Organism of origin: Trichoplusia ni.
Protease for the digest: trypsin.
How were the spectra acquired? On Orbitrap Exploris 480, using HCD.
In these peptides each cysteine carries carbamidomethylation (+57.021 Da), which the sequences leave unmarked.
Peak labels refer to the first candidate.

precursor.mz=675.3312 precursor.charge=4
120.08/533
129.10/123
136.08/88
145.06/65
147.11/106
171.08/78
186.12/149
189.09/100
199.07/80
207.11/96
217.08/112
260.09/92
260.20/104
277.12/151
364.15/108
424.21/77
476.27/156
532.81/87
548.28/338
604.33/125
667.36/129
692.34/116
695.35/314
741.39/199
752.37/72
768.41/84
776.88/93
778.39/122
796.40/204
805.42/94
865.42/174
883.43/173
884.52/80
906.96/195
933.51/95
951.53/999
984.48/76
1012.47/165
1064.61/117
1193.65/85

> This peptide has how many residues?
It contains 23 residues.

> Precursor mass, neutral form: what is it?
The value is 2697.296 Da, the product of (m/z − 1.00728) and 4.

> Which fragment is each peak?
imm F = 120.08, y(1)-H2O = 129.10, imm Y = 136.08, internal SG = 145.06, y(1) = 147.11, internal TS-H2O = 171.08, internal TS = 189.09, internal SE-H2O = 199.07, internal SE = 217.08, internal SGD = 260.09, y(2) = 260.20, internal FE = 277.12, internal SFE = 364.15, y(8)++ = 476.27, y(9)++ = 532.81, b(4) = 548.28, y(5) = 604.33, a(5) = 667.36, internal PIHTNE = 692.34, b(5) = 695.35, y(6) = 741.39, a(6) = 768.41, b(6)-H2O = 778.39, b(6) = 796.40, b(7)-H2O = 865.42, b(7) = 883.43, y(8)-H2O = 933.51, y(8) = 951.53, a(8) = 984.48, b(8) = 1012.47, y(9) = 1064.61, y(10) = 1193.65

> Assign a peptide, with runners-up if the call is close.
DRLYFTSESGDSFEIPIHTNELK
Confidence in the match: almost certain

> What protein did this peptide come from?
Uncharacterized protein LOC113496305 (LOC113496305, A0A7E5VSC8), residues 159 to 181.